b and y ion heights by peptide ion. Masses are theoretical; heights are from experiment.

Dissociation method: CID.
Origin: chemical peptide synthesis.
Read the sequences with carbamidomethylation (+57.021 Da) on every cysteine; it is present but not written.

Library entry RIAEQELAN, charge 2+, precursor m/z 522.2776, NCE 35
[204.098, 170] <y2> / [270.192, 10] <b2> / [317.182, 50] <y3> / [341.230, 50] <b3> / [364.190, 30] <b6^2> / [420.732, 330] <b7^2> /
[446.225, 60] <y4> / [456.251, 999] <b8^2> / [470.272, 60] <b4> / [574.283, 50] <y5> / [598.331, 90] <b5> / [703.326, 40] <y6> /
[727.373, 170] <b6> / [774.363, 20] <y7> / [840.457, 490] <b7> / [911.495, 989] <b8>

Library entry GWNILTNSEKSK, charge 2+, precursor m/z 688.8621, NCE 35
[234.145, 50] <y2> / [244.108, 150] <b2> / [358.151, 300] <b3> / [362.240, 60] <y3> / [397.206, 10] <y7^2> / [453.748, 30] <y8^2> /
[471.235, 180] <b4> / [491.282, 40] <y4> / [510.290, 40] <y9^2> / [567.312, 480] <y10^2> / [572.293, 80] <b10^2> / [578.314, 100] <y5> /
[584.319, 110] <b5> / [615.809, 60] <b11^2> / [660.351, 130] <y11^2> / [793.405, 749] <y7> / [799.410, 30] <b7> / [886.442, 20] <b8> /
[906.489, 999] <y8> / [1015.484, 40] <b9> / [1019.573, 240] <y9> / [1133.616, 130] <y10> / [1143.579, 20] <b10> / [1230.611, 60] <b11>

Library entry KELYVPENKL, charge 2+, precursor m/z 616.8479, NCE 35
[258.145, 90] <b2> / [260.197, 30] <y2> / [371.229, 90] <b3> / [374.240, 130] <y3> / [487.253, 20] <b8^2> / [488.279, 10] <y8^2> /
[503.282, 30] <y4> / [534.292, 150] <b4> / [551.301, 80] <b9^2> / [600.335, 999] <y5> / [633.361, 789] <b5> / [699.404, 150] <y6> /
[730.413, 20] <b6> / [859.456, 200] <b7> / [862.467, 110] <y7> / [973.499, 90] <b8> / [975.551, 160] <y8> / [1101.594, 20] <b9> /
[1104.594, 200] <y9>

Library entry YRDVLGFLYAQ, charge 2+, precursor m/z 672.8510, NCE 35
[218.114, 230] <y2> / [320.172, 20] <b2> / [381.177, 330] <y3> / [426.224, 10] <b7^2> / [435.199, 40] <b3> / [482.766, 30] <b8^2> /
[494.261, 609] <y4> / [534.267, 200] <b4> / [564.298, 150] <b9^2> / [591.319, 70] <y10^2> / [599.816, 509] <b10^2> / [641.329, 250] <y5> /
[647.351, 589] <b5> / [698.351, 340] <y6> / [704.373, 160] <b6> / [811.435, 200] <y7> / [851.441, 999] <b7> / [964.525, 909] <b8> /
[1025.530, 60] <y9> / [1127.588, 899] <b9> / [1198.625, 959] <b10>

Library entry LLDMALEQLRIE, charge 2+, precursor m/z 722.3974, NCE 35
[227.175, 20] <b2> / [261.145, 150] <y2> / [342.202, 40] <b3> / [417.246, 360] <y3> / [473.243, 20] <b4> / [530.330, 200] <y4> /
[544.280, 90] <b5> / [592.329, 999] <b10^2> / [609.313, 50] <y10^2> / [648.871, 450] <b11^2> / [657.364, 180] <b6> / [658.388, 220] <y5> /
[665.855, 60] <y11^2> / [786.407, 110] <b7> / [787.431, 250] <y6> / [900.515, 170] <y7> / [914.465, 140] <b8> / [971.552, 80] <y8> /
[1027.549, 280] <b9> / [1102.593, 30] <y9> / [1183.650, 599] <b10> / [1217.620, 80] <y10> / [1296.734, 30] <b11>

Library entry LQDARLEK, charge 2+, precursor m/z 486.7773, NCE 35
[147.113, 50] <y1> / [242.150, 230] <b2> / [276.155, 50] <y2> / [308.692, 20] <y5^2> / [357.177, 170] <b3> / [366.206, 40] <y6^2> /
[389.239, 30] <y3> / [413.725, 40] <b7^2> / [428.214, 10] <b4> / [430.235, 440] <y7^2> / [545.341, 30] <y4> / [584.315, 50] <b5> /
[616.378, 300] <y5> / [697.399, 90] <b6> / [731.405, 999] <y6> / [826.442, 420] <b7> / [859.463, 60] <y7>

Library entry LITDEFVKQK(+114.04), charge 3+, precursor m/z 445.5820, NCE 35
[227.175, 120] <b2> / [259.158, 30] <y3^2> / [261.156, 20] <y1> / [308.692, 40] <y4^2> / [328.223, 20] <b3> / [382.227, 40] <y5^2> /
[389.214, 30] <y2> / [504.261, 30] <y7^2> / [517.309, 240] <y3> / [537.795, 20] <b9^2> / [554.785, 999] <y8^2> / [572.293, 40] <b5> /
[611.327, 140] <y9^2> / [616.378, 60] <y4> / [719.361, 90] <b6> / [763.446, 20] <y5>

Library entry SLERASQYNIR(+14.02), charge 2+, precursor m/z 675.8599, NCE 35
[189.135, 20] <y1> / [201.123, 30] <b2> / [279.156, 10] <b5^2> / [302.219, 90] <y2> / [322.672, 20] <b6^2> / [330.166, 70] <b3> /
[386.701, 10] <b7^2> / [397.711, 20] <y6^2> / [416.262, 110] <y3> / [433.230, 20] <y7^2> / [468.233, 40] <b8^2> / [486.267, 190] <b4> /
[511.281, 999] <y8^2> / [525.254, 60] <b9^2> / [557.304, 90] <b5> / [575.802, 290] <y9^2> / [579.325, 240] <y4> / [581.796, 150] <b10^2> /
[632.344, 120] <y10^2> / [644.336, 330] <b6> / [707.383, 160] <y5> / [772.395, 190] <b7> / [794.416, 609] <y6> / [865.453, 679] <y7> /
[935.458, 170] <b8> / [1021.554, 30] <y8> / [1049.501, 380] <b9> / [1150.596, 90] <y9> / [1162.585, 480] <b10>

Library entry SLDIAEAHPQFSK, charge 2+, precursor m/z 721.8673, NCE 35
[234.145, 62] <y2> / [316.150, 219] <b3> / [381.213, 125] <y3> / [472.235, 62] <y8^2> / [500.271, 94] <b5> / [507.754, 62] <y9^2> /
[509.272, 62] <y4> / [564.296, 343] <y10^2> / [606.325, 999] <y5> / [621.809, 375] <y11^2> / [629.314, 94] <b6> / [678.351, 62] <y12^2> /
[700.351, 156] <b7> / [743.383, 406] <y6> / [814.421, 406] <y7> / [837.410, 593] <b8> / [943.463, 500] <y8> / [1014.500, 593] <y9> /
[1062.521, 156] <b10> / [1127.584, 62] <y10> / [1209.590, 187] <b11> / [1242.611, 62] <y11> / [1296.622, 125] <b12>

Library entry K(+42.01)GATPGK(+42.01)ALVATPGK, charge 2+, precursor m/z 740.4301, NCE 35
[228.134, 40] <b2> / [299.171, 150] <b3> / [301.187, 230] <y3> / [400.219, 170] <b4> / [402.235, 130] <y4> / [473.272, 110] <y5> /
[540.824, 40] <y11^2> / [554.293, 20] <b6> / [572.340, 90] <y6> / [591.348, 40] <y12^2> / [685.424, 50] <y7> / [724.399, 40] <b7> /
[756.461, 90] <y8> / [795.436, 20] <b8> / [908.520, 60] <b9> / [926.567, 20] <y9> / [983.588, 50] <y10> / [1007.588, 140] <b10> /
[1078.625, 130] <b11> / [1080.641, 999] <y11> / [1179.673, 230] <b12> / [1181.689, 170] <y12> / [1252.726, 50] <y13> / [1309.747, 20] <y14>

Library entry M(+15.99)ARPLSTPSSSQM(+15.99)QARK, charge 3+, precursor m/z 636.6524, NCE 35
[476.237, 125] <y8^2> / [502.310, 125] <y4> / [568.280, 500] <y10^2> / [585.318, 375] <b5> / [618.804, 125] <y11^2> / [649.345, 125] <y5> /
[672.350, 250] <b6> / [767.853, 375] <b14^2> / [773.397, 999] <b7> / [777.404, 125] <y6> / [864.436, 125] <y7> / [881.422, 375] <b16^2>

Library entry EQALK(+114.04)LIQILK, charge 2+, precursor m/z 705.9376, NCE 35
[258.108, 30] <b2> / [260.197, 150] <y2> / [329.146, 50] <b3> / [373.281, 240] <y3> / [442.230, 30] <b4> / [485.326, 110] <y7^2> /
[501.340, 699] <y4> / [541.868, 340] <y8^2> / [576.343, 20] <b9^2> / [577.387, 400] <y9^2> / [614.424, 559] <y5> / [632.885, 80] <b10^2> /
[641.416, 50] <y10^2> / [684.367, 80] <b5> / [727.508, 999] <y6> / [797.452, 60] <b6> / [910.536, 160] <b7> / [969.646, 609] <y7> /
[1038.594, 70] <b8> / [1082.730, 170] <y8> / [1151.678, 80] <b9> / [1153.767, 240] <y9> / [1264.762, 130] <b10>